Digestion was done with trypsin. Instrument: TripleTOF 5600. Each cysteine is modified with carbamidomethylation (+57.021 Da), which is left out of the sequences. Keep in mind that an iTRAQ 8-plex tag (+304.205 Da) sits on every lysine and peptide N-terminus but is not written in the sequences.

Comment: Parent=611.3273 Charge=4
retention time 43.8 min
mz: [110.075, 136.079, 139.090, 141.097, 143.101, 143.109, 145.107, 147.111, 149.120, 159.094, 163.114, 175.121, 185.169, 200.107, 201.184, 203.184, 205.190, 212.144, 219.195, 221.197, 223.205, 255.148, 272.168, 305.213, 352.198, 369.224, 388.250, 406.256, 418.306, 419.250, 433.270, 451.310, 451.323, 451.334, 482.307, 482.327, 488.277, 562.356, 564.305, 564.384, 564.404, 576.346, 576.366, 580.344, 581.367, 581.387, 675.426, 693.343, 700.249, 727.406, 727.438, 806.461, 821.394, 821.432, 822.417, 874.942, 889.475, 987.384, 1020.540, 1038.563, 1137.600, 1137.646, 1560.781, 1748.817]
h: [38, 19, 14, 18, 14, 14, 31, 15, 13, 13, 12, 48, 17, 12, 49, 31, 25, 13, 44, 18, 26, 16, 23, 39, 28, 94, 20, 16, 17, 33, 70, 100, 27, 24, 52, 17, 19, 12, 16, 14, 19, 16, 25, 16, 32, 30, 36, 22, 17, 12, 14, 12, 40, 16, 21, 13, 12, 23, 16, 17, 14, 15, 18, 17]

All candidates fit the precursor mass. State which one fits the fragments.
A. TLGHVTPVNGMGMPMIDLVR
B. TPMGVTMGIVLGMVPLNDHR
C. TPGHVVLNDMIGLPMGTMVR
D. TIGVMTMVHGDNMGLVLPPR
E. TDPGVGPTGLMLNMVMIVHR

TIGVMTMVHGDNMGLVLPPR, option D.

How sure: almost certain
What each peak is:
ion	m/z
y1	175.121
y2	272.168
y3	369.224
y4	482.307
y5	581.387
b1	406.256
b3	576.366
b4	675.426
b5	806.461
b7	1038.563
b8	1137.646
b12	1560.781
b14	1748.817
b14²⁺	874.942
y2-NH3	255.148
y3-NH3	352.198
b7-H2O	1020.540
intact tag	305.213